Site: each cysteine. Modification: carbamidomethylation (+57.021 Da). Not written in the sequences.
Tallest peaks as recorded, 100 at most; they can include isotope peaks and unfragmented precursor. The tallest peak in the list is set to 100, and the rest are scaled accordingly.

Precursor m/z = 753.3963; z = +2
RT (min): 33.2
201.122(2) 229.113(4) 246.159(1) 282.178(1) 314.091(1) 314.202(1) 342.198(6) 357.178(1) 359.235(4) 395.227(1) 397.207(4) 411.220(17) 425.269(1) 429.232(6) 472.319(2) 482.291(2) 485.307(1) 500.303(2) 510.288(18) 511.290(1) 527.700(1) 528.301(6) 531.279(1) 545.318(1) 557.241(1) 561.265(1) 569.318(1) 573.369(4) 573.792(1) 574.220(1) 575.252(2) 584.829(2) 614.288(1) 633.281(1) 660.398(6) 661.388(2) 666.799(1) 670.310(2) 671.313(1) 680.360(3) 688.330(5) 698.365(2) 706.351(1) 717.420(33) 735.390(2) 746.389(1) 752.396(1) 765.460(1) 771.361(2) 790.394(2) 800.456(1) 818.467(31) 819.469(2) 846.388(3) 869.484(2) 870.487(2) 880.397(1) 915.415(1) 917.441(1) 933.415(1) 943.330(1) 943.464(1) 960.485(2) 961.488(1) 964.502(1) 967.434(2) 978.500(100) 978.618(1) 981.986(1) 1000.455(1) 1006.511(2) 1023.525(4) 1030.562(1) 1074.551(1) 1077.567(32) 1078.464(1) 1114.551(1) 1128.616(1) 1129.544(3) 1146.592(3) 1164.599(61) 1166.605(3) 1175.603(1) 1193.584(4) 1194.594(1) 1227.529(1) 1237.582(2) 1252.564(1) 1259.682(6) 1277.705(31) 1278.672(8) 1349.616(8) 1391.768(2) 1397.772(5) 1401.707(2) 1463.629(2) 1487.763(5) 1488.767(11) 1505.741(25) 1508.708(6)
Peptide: DIISVCTGSTILAR (prob. 99%)
Chemical formula: C63H112N18O22S; Theoretical neutral mass: 1504.7919 Da; Mass error: -9.2 ppm; Cleavages seen: 11 of 13; Species: Periconia digitata; Measured neutral mass: 1504.778 Da; Residues whose order the peaks leave open: D1-I2, A13-R14
Peak annotations: 978.50 is y9; 1164.60 is y11; 717.42 is y7; 1077.57 is y10; 818.47 is y8; 510.29 is b5-H2O; 411.22 is b4-H2O; 1259.68 is y12-H2O; 429.23 is b4; 660.40 is y6; 528.30 is b5; 342.20 is b3; 688.33 is b6; 359.24 is y3; 229.11 is b2; 573.37 is y5; 1146.59 is y11-H2O; 1129.54 is b11-H2O; 846.39 is b8; 201.12 is a2; 960.49 is y9-H2O; 472.32 is y4; 771.36 is b7-H2O; 500.30 is a5; 670.31 is b6-H2O; 819.47 is y8 M+1; 511.29 is b5-H2O M+1; 573.79 is y11-H2O^2; 800.46 is y8-H2O; 246.16 is y2; 961.49 is y9-H2O M+1; 915.42 is b9-H2O; 314.20 is a3; 671.31 is b6-H2O M+1

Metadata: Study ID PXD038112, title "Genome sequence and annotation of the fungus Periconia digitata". Organism of origin: Periconia digitata. Recorded for this sample: strain: Y3 (CNCM I-4278); material: mycelium. Digestion: trypsin. Instrument | timsTOF Pro.